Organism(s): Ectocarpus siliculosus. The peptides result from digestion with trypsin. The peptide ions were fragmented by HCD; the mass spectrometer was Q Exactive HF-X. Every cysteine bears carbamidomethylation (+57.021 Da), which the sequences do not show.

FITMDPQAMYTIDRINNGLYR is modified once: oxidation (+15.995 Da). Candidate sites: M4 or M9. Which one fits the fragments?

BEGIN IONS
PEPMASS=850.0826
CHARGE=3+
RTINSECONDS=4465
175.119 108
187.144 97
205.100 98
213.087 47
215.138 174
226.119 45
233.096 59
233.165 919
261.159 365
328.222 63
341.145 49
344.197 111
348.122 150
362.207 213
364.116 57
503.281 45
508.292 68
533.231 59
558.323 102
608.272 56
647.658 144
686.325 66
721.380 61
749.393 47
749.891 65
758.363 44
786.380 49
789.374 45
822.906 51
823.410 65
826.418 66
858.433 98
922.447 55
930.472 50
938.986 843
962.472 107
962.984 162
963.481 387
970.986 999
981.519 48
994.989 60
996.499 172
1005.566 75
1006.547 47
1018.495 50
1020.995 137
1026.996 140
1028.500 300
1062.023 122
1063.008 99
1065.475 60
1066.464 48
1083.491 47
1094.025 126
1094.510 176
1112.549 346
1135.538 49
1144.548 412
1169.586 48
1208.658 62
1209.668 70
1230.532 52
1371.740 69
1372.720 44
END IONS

y14++ at 858.433, y16++ at 970.986 and y17++ at 1028.500 can be explained by M9 but not by M4. The residue carrying it is M9: FITMDPQAM(+15.99)YTIDRINNGLYR.

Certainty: 0.99
Interpreted peaks: 175.12 is y1, 187.14 is int IT-CO, 205.10 is int TM-CO, 213.09 is int DP, 215.14 is int IT, 226.12 is int PQ, 233.10 is int TM, 233.17 is a2, 261.16 is b2, 341.15 is int DPQ, 344.20 is b3-H2O, 348.12 is int TMD, 362.21 is b3, 503.28 is y8++, 508.29 is y4, 608.27 is b5, 749.39 is y12++, 749.89 is y12++ isotope, 822.91 is y13++, 823.41 is y13++ isotope, 858.43 is y14++, 922.45 is y15++, 938.99 is y16-CH4SO++, 962.47 is y16-NH3++, 970.99 is y16++, 996.50 is y17-CH4SO++, 1005.57 is y8, 1021.00 is b17++, 1028.50 is y17++, 1062.02 is y18-CH4SO++, 1094.03 is y18++, 1112.55 is y19-CH4SO++, 1135.54 is y19-H2O++, 1144.55 is y19++